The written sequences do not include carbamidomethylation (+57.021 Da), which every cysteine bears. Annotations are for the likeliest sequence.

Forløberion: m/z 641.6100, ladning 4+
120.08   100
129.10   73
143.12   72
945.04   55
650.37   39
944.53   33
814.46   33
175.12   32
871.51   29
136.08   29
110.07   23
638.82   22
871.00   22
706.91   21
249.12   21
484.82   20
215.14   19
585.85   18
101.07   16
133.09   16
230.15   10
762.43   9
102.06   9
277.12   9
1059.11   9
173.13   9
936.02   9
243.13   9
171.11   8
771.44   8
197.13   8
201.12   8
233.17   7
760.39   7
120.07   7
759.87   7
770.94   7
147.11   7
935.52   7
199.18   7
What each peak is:
- 175.12: y1 +R
- 484.82: y8^2+
- 585.85: y10^2+ +SD
- 650.37: y11^2+ +E
- 706.91: y12^2+ +I
- 770.94: y13^2+ +Q
- 814.46: y14^2+ +S
- 871.00: y15^2+ +L
- 944.53: y16^2+ +F
- 1059.11: y18^2+ +TK
- 171.11: b2 +GI
- 762.43: y13-NH3^2+
- 935.52: y16-H2O^2+
- 936.02: y16-NH3^2+
- 143.12: a2
- 173.13: internal LS-CO
- 201.12: internal LS
- 215.14: internal IE-CO
- 230.15: internal TK
- 243.13: internal IE
- 249.12: internal FE-CO
- 277.12: internal FE
- 101.07: immonium Q
- 102.06: immonium E
- 120.08: immonium F
- 771.44: y13^2+ iso1
- 945.04: y16^2+ iso1
Interpretation: GIFETKFLSQIESDRLALLQVR (prob. 0.99)
Modified residues: none
Chemical formula: C116H191N31O34
Intensity explained: 72%
Bonds covered: 11 of 21
Precursor neutral mass: 2562.411 Da
Order not fixed by the main ion series: G1-I2, F3-E4, T5-K6, S13-D14, R15-V21

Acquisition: The sample analysed here came from Homo sapiens. Experimental condition: material: primary fibroblasts; treatment: untreated control; extract: nuclear protein fraction; method: LC-MS/MS Q Exactive, data-dependent, label-free. The digesting enzyme was trypsin. Fragmentation was done with HCD.